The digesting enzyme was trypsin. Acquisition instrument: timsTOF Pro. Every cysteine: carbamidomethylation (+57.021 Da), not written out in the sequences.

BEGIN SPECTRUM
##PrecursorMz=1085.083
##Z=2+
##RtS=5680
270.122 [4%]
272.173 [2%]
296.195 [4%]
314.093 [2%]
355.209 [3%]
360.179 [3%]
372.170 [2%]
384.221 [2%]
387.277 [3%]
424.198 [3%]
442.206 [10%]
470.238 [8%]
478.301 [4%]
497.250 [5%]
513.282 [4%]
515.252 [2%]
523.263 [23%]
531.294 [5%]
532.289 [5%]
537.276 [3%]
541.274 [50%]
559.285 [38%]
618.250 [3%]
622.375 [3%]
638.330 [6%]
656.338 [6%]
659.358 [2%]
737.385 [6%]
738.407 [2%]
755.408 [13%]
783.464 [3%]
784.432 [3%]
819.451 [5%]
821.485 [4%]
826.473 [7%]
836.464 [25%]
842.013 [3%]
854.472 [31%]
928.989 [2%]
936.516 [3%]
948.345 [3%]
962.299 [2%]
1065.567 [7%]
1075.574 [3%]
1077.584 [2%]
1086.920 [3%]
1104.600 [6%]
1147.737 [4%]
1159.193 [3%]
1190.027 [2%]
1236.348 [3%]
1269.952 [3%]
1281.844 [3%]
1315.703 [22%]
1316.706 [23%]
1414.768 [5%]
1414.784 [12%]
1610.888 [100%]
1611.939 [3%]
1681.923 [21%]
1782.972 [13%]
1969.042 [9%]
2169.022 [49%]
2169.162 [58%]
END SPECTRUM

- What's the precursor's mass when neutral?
  Take the m/z, subtract 1.00728, multiply what remains by 2, and you get 2168.151 Da.

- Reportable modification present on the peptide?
  Modifications to report: none.

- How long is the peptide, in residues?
  It has 20 residues.

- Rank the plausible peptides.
  VTWTAPVVPNPADISSFVIR 0.99

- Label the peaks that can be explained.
  PVV internal at 296.195, y3 at 387.277, b4-H2O at 470.238, a5 at 531.294, b5-H2O at 541.274, b5 at 559.285, b6-H2O at 638.330, b6 at 656.338, b7 at 755.408, y7 at 821.485, b8-H2O at 836.464, b8 at 854.472, y8 at 936.516, b10 at 1065.567, y10 at 1104.600, y12 at 1315.703, y12 isotope at 1316.706, y13 at 1414.768, y15 at 1610.888, y16 at 1681.923, y17 at 1782.972, y18 at 1969.042, prec at 2169.162

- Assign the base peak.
  m/z 1610.888: y15, the last 15 residues (PVVPNPADISSFVIR), charge 1+.

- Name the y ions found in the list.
  y3, y7, y8, y10, y12, y13, y15, y16, y17 and y18.

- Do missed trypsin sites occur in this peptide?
  None present.